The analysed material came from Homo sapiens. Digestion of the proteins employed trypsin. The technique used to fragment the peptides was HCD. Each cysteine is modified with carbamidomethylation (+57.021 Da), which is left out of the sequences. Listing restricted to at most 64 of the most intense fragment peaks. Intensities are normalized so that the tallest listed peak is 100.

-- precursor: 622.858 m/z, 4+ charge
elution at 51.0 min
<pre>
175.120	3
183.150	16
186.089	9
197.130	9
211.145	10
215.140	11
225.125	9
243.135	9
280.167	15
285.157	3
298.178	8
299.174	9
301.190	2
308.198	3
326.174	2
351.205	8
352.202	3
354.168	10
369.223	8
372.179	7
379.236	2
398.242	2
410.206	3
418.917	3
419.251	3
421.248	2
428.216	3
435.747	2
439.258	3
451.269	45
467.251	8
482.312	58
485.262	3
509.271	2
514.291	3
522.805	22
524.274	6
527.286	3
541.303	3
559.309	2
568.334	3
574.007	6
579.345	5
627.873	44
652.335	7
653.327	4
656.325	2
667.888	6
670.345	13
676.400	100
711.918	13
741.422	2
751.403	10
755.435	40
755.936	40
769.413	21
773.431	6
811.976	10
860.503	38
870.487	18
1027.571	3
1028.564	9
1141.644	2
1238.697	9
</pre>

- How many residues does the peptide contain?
  It contains 23 residues.

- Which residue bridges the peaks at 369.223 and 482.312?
  Spacing 113.089 -> leucine or isoleucine (L/I), residue mass 113.084.

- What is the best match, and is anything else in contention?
  ELELGQVPLSAPPLPPRPDLPPR
Assignment confidence: near certain

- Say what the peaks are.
  y1 = 175.12, y3 = 369.22, y4 = 482.31, y5(2+) = 299.17, y9(2+) = 522.81, y10(2+) = 579.35, y11(2+) = 627.87, y11(3+) = 418.92, y12(2+) = 676.40, y12(3+) = 451.27, y13(2+) = 711.92, y14(2+) = 755.44, y15(2+) = 811.98, y16(2+) = 860.50, y16(3+) = 574.01, b2 = 243.14, b3 = 372.18, b4 = 485.26, b6 = 670.35, b7 = 769.41, y3-NH3 = 352.20, y9-NH3 = 1027.57, y9-NH3(2+) = 514.29, y12-NH3(2+) = 667.89, b2-H2O = 225.13, b3-H2O = 354.17, b4-H2O = 467.25, b5-H2O = 524.27, b6-H2O = 652.34, b7-H2O = 751.40, a2 = 215.14, a7 = 741.42, internal-PL-CO = 183.15, internal-GQ = 186.09, internal-VP = 197.13, internal-PL = 211.15, internal-PLS-H2O = 280.17, internal-GQV = 285.16, internal-PLS = 298.18, internal-PPL = 308.20, internal-PDL = 326.17, internal-APPL = 379.24, internal-LGQV = 398.24, internal-ELGQ = 428.22, y11(3+) 13C = 419.25, y14(2+) 13C = 755.94

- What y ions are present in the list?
  y1, y3, y4, y5, y9, y10, y11, y12, y13, y14, y15 and y16.

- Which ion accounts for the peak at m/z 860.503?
  m/z 860.503 is identified as y16(2+), representing the last 16 residues (PLSAPPLPPRPDLPPR), charge 2+.

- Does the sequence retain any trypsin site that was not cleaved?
  None present.